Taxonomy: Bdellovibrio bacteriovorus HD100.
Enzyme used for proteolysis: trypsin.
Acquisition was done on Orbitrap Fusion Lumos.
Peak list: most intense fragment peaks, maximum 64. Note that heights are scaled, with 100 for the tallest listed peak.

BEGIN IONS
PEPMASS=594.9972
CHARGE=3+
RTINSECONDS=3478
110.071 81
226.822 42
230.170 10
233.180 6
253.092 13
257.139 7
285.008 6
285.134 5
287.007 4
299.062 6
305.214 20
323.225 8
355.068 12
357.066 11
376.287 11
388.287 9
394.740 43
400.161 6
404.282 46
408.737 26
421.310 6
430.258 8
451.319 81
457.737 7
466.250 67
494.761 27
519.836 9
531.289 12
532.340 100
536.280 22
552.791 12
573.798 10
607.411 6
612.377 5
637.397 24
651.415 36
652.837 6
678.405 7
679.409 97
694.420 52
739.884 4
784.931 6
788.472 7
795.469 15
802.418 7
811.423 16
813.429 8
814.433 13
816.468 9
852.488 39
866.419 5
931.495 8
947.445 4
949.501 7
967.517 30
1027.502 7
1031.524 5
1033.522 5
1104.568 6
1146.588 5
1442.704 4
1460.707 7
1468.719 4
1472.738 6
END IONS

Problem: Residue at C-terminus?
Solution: It is lysine (K).

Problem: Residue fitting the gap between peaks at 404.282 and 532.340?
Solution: Between the peaks lies a gap of 128.058, matching glutamine (Q), for which the residue mass is 128.059.

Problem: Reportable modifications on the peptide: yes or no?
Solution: Yes, the peptide has a TMTpro tag on the N-terminus and a TMTpro tag on K10.

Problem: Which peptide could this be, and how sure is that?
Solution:
1) (tmtpro)-VQFHDGTGWK(tmtpro), probability 0.99

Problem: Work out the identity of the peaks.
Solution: 532.340 is b2 | 679.409 is b3 | 451.319 is y1 | 110.071 is immonium H | 466.250 is b5 2+ | 694.420 is y3 | 404.282 is b1 | 852.488 is y5 | 651.415 is a3 | 967.517 is y6 | 494.761 is b6 2+ | 408.737 is b4 2+ | 637.397 is y2 | 536.280 is b7-H2O 2+ | 305.214 is tag ion | 795.469 is y4 | 253.092 is HD internal | 552.791 is y7 2+ | 376.287 is a1 | 573.798 is b8 2+ | 816.468 is b4 | 931.495 is b5 | 257.139 is FH-CO internal | 949.501 is y6-H2O | 457.737 is b5-NH3 2+ | 788.472 is a4 | 400.161 is FHD internal | 1104.568 is y7 | 285.134 is FH internal | 1146.588 is b8